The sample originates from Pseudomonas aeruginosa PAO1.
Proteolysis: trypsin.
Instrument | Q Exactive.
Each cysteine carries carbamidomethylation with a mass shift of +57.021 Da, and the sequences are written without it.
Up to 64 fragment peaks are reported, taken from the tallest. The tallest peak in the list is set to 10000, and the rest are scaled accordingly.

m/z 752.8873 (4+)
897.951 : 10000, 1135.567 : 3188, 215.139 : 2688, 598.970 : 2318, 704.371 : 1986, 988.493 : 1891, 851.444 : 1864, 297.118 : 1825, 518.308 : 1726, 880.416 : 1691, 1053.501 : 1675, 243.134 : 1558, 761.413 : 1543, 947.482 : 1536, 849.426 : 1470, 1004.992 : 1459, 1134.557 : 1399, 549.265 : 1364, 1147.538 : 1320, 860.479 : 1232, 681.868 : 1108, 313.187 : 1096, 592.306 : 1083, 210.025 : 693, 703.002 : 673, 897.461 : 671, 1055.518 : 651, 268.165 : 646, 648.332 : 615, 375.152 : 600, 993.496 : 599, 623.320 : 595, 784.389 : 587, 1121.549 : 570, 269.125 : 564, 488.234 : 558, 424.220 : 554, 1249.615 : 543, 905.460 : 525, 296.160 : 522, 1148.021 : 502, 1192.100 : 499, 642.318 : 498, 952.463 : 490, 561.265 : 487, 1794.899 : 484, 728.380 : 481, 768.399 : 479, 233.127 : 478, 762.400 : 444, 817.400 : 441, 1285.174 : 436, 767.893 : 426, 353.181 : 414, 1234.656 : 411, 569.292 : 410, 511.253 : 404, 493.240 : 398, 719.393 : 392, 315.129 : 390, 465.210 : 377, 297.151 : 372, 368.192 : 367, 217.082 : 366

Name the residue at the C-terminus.
Arginine, written R.

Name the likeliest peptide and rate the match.
  ELAQSVLGTTDVPYGDKVFHFGEPFVR (confident)

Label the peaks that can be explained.
897.951: y15(2+), 1135.567: y9, 215.139: a2, 598.970: y15(3+), 704.371: y6, 988.493: y8, 851.444: y7, 518.308: y4, 243.134: b2, 947.482: y16(2+), 849.426: y14(2+), 1004.992: y17(2+), 1134.557: y20(2+), 681.868: y11(2+), 313.187: int. LAQ, 1055.518: y18(2+), 375.152: int. GTTD, 424.220: b4-18, 296.160: b3-18, 561.265: int. PYGDK, 1794.899: y15, 768.399: y13(2+)+i, 767.893: y13(2+), 511.253: b5-18, 217.082: int. TD

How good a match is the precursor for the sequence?
The deviation from the calculated m/z of 752.8843 is +4.0 ppm.

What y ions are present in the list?
y4, y6, y7, y8, y9, y11, y13, y14, y15, y16, y17, y18 and y20.

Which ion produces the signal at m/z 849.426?
The peak at m/z 849.426 is the ion y14(2+), which here means the last 14 residues (YGDKVFHFGEPFVR), charge 2+.